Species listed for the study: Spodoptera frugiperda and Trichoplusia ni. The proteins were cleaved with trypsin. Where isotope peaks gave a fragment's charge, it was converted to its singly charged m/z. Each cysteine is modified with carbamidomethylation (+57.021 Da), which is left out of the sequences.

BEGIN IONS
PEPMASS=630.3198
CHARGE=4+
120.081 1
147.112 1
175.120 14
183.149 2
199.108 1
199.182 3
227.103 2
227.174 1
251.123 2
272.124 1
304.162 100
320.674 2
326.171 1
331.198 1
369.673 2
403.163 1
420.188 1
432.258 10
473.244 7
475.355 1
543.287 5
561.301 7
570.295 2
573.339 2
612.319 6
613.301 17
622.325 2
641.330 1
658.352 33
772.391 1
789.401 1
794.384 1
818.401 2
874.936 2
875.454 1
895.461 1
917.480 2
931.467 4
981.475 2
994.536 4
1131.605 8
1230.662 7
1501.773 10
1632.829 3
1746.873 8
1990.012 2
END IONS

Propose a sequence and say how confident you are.
IIETHGLMVHVVN[Deamidated]GMNNPEASVR
Assignment confidence: fairly high, 90%

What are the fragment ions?
175.120	y1+
199.108	PE-CO internal
199.182	a2+
227.103	PE internal
227.174	b2+
272.124	VN[Deamidated]G internal
320.674	y6-H2O++
326.171	b6++
403.163	VN[Deamidated]GM internal
432.258	y4+
543.287	y5-H2O+
561.301	y5+
641.330	y6-NH3+
658.352	y6+
772.391	y7+
895.461	b8+
994.536	b9+
1131.605	b10+
1230.662	b11+
1501.773	b14+
1632.829	b15+
1746.873	b16+

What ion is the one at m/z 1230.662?
The identity of the m/z 1230.662 peak is b11+: the first 11 residues (IIETHGLMVHV), charge 1+.

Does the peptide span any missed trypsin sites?
None were missed.